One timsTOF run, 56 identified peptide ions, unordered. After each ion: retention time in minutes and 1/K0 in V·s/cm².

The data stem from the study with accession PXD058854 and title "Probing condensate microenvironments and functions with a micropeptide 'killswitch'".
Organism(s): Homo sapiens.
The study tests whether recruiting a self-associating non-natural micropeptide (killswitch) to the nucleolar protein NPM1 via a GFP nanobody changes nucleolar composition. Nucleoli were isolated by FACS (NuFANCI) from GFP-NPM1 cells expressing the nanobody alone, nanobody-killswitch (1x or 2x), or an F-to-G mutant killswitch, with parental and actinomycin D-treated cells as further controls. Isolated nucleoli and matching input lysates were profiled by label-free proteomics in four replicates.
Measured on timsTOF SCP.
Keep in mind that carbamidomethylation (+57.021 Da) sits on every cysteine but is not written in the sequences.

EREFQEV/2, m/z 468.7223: 18.6 min, 1/K0 0.788
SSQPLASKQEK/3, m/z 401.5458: 10.8 min, 1/K0 0.735
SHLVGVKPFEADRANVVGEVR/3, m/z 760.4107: 29.7 min, 1/K0 1.029
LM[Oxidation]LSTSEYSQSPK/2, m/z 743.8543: 24.6 min, 1/K0 1.069
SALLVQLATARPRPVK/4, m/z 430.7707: 35.9 min, 1/K0 0.771
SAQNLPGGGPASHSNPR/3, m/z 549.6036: 13.5 min, 1/K0 0.812
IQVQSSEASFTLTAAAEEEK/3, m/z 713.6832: 37.8 min, 1/K0 1.004
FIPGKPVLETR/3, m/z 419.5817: 26.7 min, 1/K0 0.796
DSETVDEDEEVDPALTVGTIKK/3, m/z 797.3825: 34.5 min, 1/K0 1.017
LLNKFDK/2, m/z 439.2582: 16.0 min, 1/K0 0.822
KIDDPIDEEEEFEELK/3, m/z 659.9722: 38.8 min, 1/K0 0.895
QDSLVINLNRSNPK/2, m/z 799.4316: 28.7 min, 1/K0 1.107
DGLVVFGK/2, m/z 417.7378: 35.2 min, 1/K0 0.749
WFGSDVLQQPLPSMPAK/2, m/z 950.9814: 49.3 min, 1/K0 1.137
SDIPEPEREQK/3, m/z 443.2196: 14.1 min, 1/K0 0.759
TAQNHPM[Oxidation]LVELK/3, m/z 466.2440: 23.0 min, 1/K0 0.831
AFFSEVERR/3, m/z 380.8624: 25.1 min, 1/K0 0.684
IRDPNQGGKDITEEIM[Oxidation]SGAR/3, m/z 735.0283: 31.3 min, 1/K0 0.905
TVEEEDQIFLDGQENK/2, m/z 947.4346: 33.3 min, 1/K0 1.128
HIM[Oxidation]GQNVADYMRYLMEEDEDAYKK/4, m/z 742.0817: 45.3 min, 1/K0 0.944
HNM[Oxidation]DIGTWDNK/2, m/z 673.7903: 17.5 min, 1/K0 0.951
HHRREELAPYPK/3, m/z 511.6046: 12.2 min, 1/K0 0.845
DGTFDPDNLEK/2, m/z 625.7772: 27.9 min, 1/K0 0.935
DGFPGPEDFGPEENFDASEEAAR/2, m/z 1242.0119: 42.9 min, 1/K0 1.270
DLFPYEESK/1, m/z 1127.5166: 32.9 min, 1/K0 1.422
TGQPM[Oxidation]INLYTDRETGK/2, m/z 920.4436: 25.2 min, 1/K0 1.093
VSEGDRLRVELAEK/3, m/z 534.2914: 23.6 min, 1/K0 0.818
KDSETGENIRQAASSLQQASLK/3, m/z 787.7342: 30.2 min, 1/K0 1.000
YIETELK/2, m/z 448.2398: 20.4 min, 1/K0 0.819
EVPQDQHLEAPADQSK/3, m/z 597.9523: 16.7 min, 1/K0 0.837
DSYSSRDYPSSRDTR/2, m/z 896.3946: 12.0 min, 1/K0 1.071
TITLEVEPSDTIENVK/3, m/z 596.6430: 39.8 min, 1/K0 0.895
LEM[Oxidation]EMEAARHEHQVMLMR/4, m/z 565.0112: 30.6 min, 1/K0 0.882
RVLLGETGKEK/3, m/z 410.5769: 12.9 min, 1/K0 0.753
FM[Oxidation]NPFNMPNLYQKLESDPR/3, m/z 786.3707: 48.7 min, 1/K0 1.016
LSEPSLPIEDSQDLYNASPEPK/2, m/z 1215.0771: 42.5 min, 1/K0 1.309
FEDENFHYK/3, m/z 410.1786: 20.1 min, 1/K0 0.735
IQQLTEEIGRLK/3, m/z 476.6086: 32.7 min, 1/K0 0.768
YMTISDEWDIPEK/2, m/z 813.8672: 41.7 min, 1/K0 1.058
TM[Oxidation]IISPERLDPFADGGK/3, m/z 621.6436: 41.9 min, 1/K0 0.851
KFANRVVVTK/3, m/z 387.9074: 13.7 min, 1/K0 0.729
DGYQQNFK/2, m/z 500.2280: 15.1 min, 1/K0 0.841
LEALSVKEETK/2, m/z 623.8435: 19.5 min, 1/K0 0.968
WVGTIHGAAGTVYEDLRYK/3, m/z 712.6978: 37.0 min, 1/K0 1.002
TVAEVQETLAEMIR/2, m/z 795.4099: 51.2 min, 1/K0 1.048
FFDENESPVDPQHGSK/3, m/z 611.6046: 25.4 min, 1/K0 0.881
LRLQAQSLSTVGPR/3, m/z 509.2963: 29.0 min, 1/K0 0.808
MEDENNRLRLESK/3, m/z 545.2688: 15.9 min, 1/K0 0.807
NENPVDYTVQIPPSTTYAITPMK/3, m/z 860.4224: 46.4 min, 1/K0 0.931
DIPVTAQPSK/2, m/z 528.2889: 18.5 min, 1/K0 0.854
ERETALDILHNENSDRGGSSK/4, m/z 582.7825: 24.0 min, 1/K0 0.841
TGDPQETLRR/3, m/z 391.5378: 12.6 min, 1/K0 0.698
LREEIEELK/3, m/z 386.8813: 21.7 min, 1/K0 0.711
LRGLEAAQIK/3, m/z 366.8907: 21.9 min, 1/K0 0.748
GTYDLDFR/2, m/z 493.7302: 30.8 min, 1/K0 0.822
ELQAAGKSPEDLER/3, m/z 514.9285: 18.9 min, 1/K0 0.798